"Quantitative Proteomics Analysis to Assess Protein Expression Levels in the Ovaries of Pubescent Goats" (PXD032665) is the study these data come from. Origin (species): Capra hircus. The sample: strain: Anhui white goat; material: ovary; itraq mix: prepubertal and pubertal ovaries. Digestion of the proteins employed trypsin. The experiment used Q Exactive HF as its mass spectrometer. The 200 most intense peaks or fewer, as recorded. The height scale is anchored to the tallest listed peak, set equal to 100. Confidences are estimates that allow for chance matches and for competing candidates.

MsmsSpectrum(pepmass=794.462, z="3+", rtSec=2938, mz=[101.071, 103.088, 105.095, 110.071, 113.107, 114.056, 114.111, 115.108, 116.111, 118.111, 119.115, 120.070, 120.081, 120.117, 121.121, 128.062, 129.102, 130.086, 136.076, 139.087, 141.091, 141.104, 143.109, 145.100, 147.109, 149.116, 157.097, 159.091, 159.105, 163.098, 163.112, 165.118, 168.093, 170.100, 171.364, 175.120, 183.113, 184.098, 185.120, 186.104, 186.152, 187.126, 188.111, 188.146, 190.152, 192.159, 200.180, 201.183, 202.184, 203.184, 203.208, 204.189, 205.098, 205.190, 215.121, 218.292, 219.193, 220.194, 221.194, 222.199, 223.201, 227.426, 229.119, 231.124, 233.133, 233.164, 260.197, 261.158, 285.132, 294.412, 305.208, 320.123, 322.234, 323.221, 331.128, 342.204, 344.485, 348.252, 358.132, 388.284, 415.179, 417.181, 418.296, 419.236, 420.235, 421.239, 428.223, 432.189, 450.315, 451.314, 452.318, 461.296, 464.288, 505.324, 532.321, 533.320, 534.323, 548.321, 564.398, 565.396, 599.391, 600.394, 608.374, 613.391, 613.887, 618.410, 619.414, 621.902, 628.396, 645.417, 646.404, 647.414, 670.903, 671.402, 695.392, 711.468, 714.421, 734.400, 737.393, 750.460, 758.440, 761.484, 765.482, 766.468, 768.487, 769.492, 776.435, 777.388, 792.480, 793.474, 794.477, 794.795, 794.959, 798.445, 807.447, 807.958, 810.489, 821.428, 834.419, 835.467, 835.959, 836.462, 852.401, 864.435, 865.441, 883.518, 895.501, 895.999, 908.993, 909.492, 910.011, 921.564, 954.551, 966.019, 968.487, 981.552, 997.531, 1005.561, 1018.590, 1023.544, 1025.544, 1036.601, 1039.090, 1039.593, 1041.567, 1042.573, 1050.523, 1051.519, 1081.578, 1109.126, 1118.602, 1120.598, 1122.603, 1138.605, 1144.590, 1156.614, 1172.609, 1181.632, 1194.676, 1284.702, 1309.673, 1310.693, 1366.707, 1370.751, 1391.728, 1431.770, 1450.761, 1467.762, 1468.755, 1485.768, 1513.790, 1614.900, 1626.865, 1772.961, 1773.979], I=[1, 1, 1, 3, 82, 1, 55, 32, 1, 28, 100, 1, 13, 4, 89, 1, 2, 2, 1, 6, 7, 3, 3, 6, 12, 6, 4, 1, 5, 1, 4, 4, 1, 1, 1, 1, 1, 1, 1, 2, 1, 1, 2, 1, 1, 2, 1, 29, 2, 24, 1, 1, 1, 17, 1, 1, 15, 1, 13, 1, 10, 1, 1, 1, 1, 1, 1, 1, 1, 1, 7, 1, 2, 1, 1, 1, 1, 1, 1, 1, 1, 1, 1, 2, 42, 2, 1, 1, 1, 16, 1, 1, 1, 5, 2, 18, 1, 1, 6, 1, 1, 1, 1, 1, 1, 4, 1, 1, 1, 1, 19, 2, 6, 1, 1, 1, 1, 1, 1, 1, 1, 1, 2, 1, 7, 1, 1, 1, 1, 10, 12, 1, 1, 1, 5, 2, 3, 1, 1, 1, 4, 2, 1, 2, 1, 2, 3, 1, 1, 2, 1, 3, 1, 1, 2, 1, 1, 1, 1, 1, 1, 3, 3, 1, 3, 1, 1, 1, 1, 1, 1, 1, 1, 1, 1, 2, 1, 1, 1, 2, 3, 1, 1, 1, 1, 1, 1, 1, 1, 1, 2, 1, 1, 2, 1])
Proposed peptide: [iTRAQ8plex]-DLLFK[iTRAQ8plex]DSADGFLK[iTRAQ8plex] (confidence 99%)
Mods: an iTRAQ 8-plex tag on the N-terminus, an iTRAQ 8-plex tag on K5 and an iTRAQ 8-plex tag on K13
Formula: C89[13C]21H177N24[15N]3O30
Monoisotopic mass: 2380.3770 Da
Cleavages seen: 11 of 12
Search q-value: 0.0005
Precursor neutral mass: 2380.364 Da
Fragment ions: reporter ion at 119.115; reporter ion at 121.121; reporter ion at 113.107; reporter ion at 114.111; b1 at 420.235; reporter ion at 115.108; reporter ion at 118.111; b3 at 646.404; b2 at 533.320; y1 at 451.314; intact tag at 305.208; y4 at 768.487; b6^2+ at 670.903; y2 at 564.398; b9^2+ at 807.447; a2 at 505.324; b10^2+ at 835.959; reporter ion at 120.117; a3 at 618.410; y7 at 1041.567; y8 at 1156.614; y5 at 883.518; b11^2+ at 909.492; b1 isotope at 421.239; b10^2+ isotope at 836.462; y8-H2O at 1138.605; b2 isotope at 534.323; b7^2+ at 714.421; b6^2+ isotope at 671.402; y6 at 954.551; b5^2+ at 613.391; y4 isotope at 769.492; reporter ion at 116.111; int(DGF) at 320.123; y3 at 711.468; b3-H2O at 628.396; b9-H2O^2+ at 798.445; y7 isotope at 1042.573; a3 isotope at 619.414; b5^2+ isotope at 613.887; y1 isotope at 452.318